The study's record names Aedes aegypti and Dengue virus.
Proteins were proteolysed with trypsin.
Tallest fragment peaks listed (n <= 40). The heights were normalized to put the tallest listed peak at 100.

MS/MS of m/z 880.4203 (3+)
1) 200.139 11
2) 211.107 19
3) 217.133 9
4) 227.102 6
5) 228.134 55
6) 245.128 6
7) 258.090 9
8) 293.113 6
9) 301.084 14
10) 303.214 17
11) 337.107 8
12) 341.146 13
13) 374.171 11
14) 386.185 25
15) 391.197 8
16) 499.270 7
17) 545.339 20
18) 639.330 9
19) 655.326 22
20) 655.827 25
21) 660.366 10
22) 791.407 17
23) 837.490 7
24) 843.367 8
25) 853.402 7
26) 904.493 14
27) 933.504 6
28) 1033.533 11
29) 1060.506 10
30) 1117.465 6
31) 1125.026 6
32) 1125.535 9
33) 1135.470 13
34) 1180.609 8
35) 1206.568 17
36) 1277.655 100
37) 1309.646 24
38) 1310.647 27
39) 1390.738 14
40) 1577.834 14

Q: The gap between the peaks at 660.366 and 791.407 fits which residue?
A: Subtraction gives 131.041, which matches the residue mass of methionine (M) (131.040).

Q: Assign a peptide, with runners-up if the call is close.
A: VQYEGDGSPC[Carbamidomethyl]RIPFEIMDLEKR [0.99]

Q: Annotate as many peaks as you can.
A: {"200.139": "a2", "211.107": "b2-NH3", "217.133": "internal PF-CO", "228.134": "b2", "245.128": "internal PF", "258.090": "internal PC[Carbamidomethyl]", "293.113": "internal YE", "303.214": "y2", "374.171": "b3-NH3", "391.197": "b3", "545.339": "y4", "639.330": "y10^2+", "660.366": "y5", "791.407": "y6", "904.493": "y7", "1033.533": "y8", "1060.506": "y18^2+", "1125.026": "y19^2+", "1125.535": "y19^2+ M+1", "1180.609": "y9", "1206.568": "y20^2+", "1277.655": "y10", "1390.738": "y11"}

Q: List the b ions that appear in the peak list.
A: b2 and b3.